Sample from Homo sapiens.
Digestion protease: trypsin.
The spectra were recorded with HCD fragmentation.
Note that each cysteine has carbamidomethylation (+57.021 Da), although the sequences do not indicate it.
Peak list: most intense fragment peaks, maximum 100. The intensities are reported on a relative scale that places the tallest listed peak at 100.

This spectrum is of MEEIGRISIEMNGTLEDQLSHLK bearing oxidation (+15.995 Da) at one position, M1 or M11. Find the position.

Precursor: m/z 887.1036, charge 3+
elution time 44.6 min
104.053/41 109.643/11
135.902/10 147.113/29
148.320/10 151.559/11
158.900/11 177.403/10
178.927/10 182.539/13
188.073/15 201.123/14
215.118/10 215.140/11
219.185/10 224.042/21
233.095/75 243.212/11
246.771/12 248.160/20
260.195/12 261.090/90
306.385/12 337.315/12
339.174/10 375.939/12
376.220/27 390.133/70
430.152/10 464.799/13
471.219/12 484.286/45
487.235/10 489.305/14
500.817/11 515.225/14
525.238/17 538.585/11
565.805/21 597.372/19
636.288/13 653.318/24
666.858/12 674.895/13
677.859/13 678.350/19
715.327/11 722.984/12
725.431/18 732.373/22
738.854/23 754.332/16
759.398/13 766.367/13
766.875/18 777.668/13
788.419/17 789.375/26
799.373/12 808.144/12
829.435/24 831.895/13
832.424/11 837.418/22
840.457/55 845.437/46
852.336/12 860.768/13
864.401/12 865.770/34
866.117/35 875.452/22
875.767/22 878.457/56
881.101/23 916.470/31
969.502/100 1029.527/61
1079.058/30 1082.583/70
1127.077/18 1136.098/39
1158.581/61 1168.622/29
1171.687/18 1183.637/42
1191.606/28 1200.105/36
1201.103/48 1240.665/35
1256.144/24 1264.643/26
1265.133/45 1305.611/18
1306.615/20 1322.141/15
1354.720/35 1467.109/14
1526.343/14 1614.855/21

Assigned site M11: MEEIGRISIEM(ox)NGTLEDQLSHLK. Ion(s) b2 at 261.090, b3 at 390.133 and b9 at 1029.527: match for M11, no match for M1.

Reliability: almost certain, 99%
Annotated peaks:
969.502: y8
261.090: b2
233.095: a2
1082.583: y9
390.133: b3
1029.527: b9
1158.581: b10
840.457: y7
484.286: y4
1183.637: y10
104.053: immonium M
1200.105: y21(2+)
1354.720: y12
1240.665: y11
865.770: p-CH4SO(3+)
916.470: b8
1079.058: y19(2+)
147.113: y1
1191.606: y21-NH3(2+)
1264.643: y22(2+)
789.375: b14(2+)
829.435: b7
653.318: b11(2+)
1256.144: y22-NH3(2+)
881.101: p-H2O(3+)
738.854: b13(2+)
1306.615: b11 13C
597.372: y5
725.431: y6
1305.611: b11
1127.077: y20-NH3(2+)
201.123: int(IS)
677.859: y12(2+)
260.195: y2
215.140: int(TL)